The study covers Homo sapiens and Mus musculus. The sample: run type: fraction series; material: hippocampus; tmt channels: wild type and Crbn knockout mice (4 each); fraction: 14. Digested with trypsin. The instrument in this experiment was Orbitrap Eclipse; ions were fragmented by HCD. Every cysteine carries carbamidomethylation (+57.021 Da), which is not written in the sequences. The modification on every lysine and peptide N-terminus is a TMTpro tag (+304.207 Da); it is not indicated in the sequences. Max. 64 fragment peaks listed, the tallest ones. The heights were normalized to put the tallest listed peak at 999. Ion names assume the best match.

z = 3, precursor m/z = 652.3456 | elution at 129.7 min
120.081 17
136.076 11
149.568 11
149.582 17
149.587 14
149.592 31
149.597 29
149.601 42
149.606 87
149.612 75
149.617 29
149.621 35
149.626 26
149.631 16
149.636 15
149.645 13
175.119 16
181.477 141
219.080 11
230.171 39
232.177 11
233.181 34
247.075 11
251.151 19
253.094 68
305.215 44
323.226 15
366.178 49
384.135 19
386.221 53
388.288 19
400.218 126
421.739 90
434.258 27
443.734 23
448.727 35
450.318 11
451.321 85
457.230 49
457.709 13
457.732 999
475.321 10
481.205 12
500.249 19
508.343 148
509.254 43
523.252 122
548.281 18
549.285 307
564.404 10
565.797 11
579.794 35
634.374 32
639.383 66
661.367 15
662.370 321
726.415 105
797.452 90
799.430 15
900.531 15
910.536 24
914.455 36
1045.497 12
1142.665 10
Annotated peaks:
451.32 y(1)
508.34 y(2)
639.38 y(3)
726.42 y(4)
797.45 y(5)
910.54 y(6)
434.26 b(1)
549.29 b(2)
662.37 b(3)
799.43 b(4)
400.22 b(4)^2+
914.46 b(5)
457.73 b(5)^2+
1045.50 b(6)
523.25 b(6)^2+
579.79 b(7)^2+
448.73 b(5)-H2O^2+
634.37 a(3)
219.08 internal SM
247.08 internal DM
251.15 internal LH
253.09 internal HD
366.18 internal DLH
384.14 internal HDM
481.21 internal DLHD
305.22 cleaved tag
Likeliest peptide: EDLHDMLASMGK [secure]
Precursor mass error: +0.0 ppm | Share of listed intensity explained: 71% | Bonds covered: 11 of 11 | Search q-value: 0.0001 | Neutral mass: 1954.015 Da